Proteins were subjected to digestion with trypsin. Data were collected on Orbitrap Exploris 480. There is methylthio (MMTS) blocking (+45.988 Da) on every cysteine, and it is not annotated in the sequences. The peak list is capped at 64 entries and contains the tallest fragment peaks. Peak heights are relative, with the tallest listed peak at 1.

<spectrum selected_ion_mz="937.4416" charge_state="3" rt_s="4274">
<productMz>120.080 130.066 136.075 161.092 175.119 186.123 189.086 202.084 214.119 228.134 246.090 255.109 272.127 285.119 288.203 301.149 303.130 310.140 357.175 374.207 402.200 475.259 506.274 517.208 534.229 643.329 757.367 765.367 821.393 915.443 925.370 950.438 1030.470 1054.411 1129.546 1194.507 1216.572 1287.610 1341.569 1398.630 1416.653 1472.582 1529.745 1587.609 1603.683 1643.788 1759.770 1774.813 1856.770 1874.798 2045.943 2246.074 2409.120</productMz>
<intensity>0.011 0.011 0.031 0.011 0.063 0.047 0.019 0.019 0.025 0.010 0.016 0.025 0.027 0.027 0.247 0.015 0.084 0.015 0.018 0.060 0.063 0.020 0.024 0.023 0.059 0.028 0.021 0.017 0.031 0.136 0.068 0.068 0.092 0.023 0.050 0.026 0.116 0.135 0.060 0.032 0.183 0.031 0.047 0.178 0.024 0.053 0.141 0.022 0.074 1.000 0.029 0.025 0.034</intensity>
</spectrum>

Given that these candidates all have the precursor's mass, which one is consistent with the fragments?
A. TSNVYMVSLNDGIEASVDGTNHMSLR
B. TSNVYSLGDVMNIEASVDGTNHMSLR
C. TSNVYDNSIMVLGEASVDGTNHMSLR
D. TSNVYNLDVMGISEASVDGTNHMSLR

Answer: B, TSNVYSLGDVMNIEASVDGTNHMSLR. Per candidate, the matched b and y ions number 18 for A, 21 for B, 16 for C and 16 for D.

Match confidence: near certain
Matched peaks:
* 136.075 = imm(Y)
* 161.092 = a2
* 175.119 = y1
* 186.123 = int. NV-CO
* 189.086 = b2
* 202.084 = int. SN
* 214.119 = int. NV
* 228.134 = int. NI
* 246.090 = int. MN
* 285.119 = b3-H2O
* 288.203 = y2
* 301.149 = int. SNV
* 303.130 = b3
* 357.175 = int. NIE
* 402.200 = b4
* 506.274 = y4
* 643.329 = y5
* 757.367 = y6
* 765.367 = b7
* 915.443 = y8
* 1030.470 = y9
* 1129.546 = y10
* 1216.572 = y11
* 1287.610 = y12
* 1398.630 = y13-H2O
* 1416.653 = y13
* 1529.745 = y14
* 1643.788 = y15
* 1774.813 = y16
* 2045.943 = y19
* 2246.074 = y21
* 2409.120 = y22